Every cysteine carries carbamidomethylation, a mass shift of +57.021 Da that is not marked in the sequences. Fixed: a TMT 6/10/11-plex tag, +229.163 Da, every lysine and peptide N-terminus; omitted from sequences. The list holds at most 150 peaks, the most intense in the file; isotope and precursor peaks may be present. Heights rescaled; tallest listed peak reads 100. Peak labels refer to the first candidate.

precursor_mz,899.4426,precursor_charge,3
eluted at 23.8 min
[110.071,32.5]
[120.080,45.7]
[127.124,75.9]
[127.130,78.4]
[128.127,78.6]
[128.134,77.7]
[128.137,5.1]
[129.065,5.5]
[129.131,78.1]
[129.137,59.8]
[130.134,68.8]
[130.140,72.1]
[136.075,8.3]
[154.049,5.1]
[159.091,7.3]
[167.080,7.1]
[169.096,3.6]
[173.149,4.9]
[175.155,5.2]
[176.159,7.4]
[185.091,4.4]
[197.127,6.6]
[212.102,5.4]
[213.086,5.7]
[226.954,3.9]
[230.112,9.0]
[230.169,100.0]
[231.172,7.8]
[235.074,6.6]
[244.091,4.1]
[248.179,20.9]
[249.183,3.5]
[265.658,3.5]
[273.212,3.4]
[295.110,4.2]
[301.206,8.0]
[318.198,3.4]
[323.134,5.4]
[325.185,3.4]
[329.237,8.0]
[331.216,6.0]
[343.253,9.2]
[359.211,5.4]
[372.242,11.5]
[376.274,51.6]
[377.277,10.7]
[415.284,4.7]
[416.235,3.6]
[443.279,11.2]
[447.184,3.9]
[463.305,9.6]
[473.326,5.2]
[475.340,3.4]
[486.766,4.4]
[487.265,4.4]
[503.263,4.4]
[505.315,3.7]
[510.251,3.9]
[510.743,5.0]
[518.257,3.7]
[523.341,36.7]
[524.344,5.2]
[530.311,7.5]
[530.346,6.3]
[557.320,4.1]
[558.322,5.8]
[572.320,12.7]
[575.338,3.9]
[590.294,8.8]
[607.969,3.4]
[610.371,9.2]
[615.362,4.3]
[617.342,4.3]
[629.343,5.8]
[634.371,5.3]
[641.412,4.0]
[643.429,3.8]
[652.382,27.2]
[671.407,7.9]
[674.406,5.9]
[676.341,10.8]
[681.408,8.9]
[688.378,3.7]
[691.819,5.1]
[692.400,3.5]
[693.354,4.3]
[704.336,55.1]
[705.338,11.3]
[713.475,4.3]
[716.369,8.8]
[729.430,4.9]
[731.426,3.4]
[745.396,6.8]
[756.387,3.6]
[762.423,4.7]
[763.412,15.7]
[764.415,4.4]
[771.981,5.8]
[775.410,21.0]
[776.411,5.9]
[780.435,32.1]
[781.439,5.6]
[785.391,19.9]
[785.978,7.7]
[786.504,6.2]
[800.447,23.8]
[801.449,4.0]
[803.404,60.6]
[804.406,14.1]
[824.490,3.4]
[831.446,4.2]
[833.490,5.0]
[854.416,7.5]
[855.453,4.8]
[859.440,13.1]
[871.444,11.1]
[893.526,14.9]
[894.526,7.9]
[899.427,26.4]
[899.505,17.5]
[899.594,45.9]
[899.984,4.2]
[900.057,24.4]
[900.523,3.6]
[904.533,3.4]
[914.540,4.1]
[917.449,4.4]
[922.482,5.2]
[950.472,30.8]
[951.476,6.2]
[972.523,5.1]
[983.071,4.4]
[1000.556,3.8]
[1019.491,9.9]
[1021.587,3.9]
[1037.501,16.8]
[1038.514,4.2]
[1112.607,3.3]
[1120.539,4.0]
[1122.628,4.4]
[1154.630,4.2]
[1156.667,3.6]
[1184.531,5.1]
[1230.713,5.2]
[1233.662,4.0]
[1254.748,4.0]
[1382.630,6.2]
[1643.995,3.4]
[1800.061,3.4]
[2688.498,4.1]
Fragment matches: y1 (376.274) | y2 (523.341) | y3 (652.382) | y4 (780.435) | y5 (893.526) | y6 (1021.587) | y7 (1122.628) | b1 (359.211) | b2 (416.235) | b3 (503.263) | b4 (590.294) | b5 (704.336) | b6 (803.404) | b7 (950.472) | b8 (1037.501) | b9 (1184.531) | y3-18 (634.371) | y4-18 (762.423) | y4-17 (763.412) | y8-17 (1233.662) | b6-18 (785.391) | b8-18 (1019.491) | b9-64 (1120.539) | b11-64 (1382.630) | a1 (331.216) | a5 (676.341) | a6 (775.410) | a7 (922.482) | int(QT-18) (212.102) | int(QT) (230.112) | int(SM[Oxidation]) (235.074) | int(DQ) (244.091) | int(M[Oxidation]F) (295.110) | int(IQEF) (518.257) | immonium F (120.080) | whole tag (230.169) | reporter ion (127.124) | reporter ion (127.130) | reporter ion (128.127) | reporter ion (128.134) | reporter ion (128.137) | reporter ion (129.131) | reporter ion (129.137) | reporter ion (130.134) | reporter ion (130.140) | whole tag+i (231.172) | y1+i (377.277) | y2+i (524.344) | b5+i (705.338) | y4-17+i (764.415) | a6+i (776.411) | y4+i (781.439) | b6+i (804.406) | y5+i (894.526) | b7+i (951.476)
Proposed sequence: EGSSNVFSM[Oxidation]FDQTQIQEFK (0.99)
Elemental formula: C113[13C]8H184N26[15N]2O39S | Precursor mass error: -5.4 ppm | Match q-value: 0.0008 | Peptide ends: one end was not made by the enzyme | Stretches of unproven order: F10-Q12

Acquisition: Peptides were produced with trypsin as the protease. Method used for fragmentation: HCD.